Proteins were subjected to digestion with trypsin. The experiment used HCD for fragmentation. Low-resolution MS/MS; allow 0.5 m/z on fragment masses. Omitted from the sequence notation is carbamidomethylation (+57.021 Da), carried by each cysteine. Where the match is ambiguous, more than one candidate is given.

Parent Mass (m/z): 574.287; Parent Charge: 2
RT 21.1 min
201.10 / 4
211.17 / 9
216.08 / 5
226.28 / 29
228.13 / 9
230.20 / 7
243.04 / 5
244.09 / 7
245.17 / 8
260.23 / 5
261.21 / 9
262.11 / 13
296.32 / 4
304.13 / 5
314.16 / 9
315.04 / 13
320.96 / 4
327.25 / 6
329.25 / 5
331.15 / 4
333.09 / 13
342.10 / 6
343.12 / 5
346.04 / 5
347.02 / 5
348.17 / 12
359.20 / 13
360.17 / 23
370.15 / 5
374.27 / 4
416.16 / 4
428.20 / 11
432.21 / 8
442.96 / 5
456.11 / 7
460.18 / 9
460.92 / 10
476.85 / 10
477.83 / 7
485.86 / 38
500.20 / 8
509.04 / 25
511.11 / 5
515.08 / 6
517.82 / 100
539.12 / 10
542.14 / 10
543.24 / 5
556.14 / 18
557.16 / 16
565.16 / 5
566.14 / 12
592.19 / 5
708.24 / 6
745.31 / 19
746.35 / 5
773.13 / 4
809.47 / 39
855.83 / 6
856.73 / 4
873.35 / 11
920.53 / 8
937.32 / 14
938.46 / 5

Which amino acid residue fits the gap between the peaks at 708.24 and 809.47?
With a residue mass of 101.05, threonine (T) matches the gap of 101.23.

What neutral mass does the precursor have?
Applying (m/z − 1.00728) × 2 yields 1146.559 Da.

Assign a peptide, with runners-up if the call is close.
LPQTEM[Oxidation]VADK [0.99]

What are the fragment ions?
262.11 = y2+ | 333.09 = y3+ | 432.21 = y4+ | 708.24 = y6+ | 809.47 = y7+ | 937.32 = y8+ | 517.82 = y9++ | 211.17 = b2+ | 244.09 = y2-H2O+ | 245.17 = y2-NH3+ | 938.46 = y8+ 13C

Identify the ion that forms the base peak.
The peak at m/z 517.82 is the ion y9++, which here means the last 9 residues (PQTEMVADK), charge 2+.

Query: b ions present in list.
b2.

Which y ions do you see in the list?
y2, y3, y4, y6, y7, y8 and y9.